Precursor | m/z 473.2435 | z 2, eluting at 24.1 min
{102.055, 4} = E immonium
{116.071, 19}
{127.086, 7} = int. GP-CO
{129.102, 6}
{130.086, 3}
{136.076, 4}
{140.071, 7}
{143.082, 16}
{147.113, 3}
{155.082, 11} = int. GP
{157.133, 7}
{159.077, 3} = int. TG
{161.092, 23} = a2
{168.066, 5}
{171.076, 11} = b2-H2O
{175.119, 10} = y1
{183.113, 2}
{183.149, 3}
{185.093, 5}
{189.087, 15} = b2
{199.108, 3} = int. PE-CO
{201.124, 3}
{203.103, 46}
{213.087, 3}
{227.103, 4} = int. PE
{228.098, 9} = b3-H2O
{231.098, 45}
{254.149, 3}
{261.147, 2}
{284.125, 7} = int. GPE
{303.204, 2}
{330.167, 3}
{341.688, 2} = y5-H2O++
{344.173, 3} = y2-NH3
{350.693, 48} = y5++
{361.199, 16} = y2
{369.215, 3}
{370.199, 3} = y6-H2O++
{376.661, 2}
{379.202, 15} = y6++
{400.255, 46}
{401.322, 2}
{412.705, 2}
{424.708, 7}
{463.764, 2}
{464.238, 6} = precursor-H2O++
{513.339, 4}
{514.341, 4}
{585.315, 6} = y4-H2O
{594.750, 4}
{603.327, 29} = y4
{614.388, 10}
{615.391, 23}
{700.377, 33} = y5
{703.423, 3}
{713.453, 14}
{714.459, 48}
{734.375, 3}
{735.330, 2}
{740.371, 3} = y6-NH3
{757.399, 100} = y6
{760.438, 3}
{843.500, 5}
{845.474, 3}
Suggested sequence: STGPEIWR, almost certain, 99%
Modifications: none
Chemical formula: C42H64N12O13
Theoretical neutral mass: 944.4716 Da
Mass error: +0.9 ppm
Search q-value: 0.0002
Protein: Cysteine synthase (Celly_2945, F0RC98)

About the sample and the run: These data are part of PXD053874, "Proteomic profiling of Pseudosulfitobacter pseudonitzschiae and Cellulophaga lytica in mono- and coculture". Organisms in this study: Cellulophaga lytica and Pseudosulfitobacter pseudonitzschiae. The sample: material: cells from agar colonies; medium: RMAR agar (1.2% agar). Enzyme: trypsin. Acquisition details: instrument Orbitrap Exploris 480, fragmentation HCD.